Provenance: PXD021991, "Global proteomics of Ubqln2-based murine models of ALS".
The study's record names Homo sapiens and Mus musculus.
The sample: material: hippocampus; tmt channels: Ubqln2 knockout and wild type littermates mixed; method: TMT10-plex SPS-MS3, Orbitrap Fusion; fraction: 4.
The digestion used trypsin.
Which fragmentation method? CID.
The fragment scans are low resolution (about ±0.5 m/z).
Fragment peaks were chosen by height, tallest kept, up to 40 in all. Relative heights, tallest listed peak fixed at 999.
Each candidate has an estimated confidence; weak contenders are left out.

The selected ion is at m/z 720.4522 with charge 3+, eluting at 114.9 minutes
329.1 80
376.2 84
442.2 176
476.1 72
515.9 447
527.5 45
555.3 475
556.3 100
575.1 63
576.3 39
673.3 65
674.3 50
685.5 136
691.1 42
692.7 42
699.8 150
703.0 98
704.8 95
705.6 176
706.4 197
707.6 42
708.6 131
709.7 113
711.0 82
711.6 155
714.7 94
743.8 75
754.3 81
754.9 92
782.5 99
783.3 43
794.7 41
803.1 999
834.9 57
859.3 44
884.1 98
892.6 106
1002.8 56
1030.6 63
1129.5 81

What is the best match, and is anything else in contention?
(tmt)-VLLPPPPADK(tmt)PAEK(tmt) [99%]

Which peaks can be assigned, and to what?
b1 at 329.1; y1 at 376.2; b2 at 442.2; y5++ at 515.9; b3 at 555.3; b3 isotope at 556.3; y4 at 673.3; y9++ at 705.6; parent-H2O+++ at 714.7; b10++ at 743.8; y10++ at 754.9; y11++ at 803.1; y12++ at 859.3; b13++ at 892.6; y5 at 1030.6; b9 at 1129.5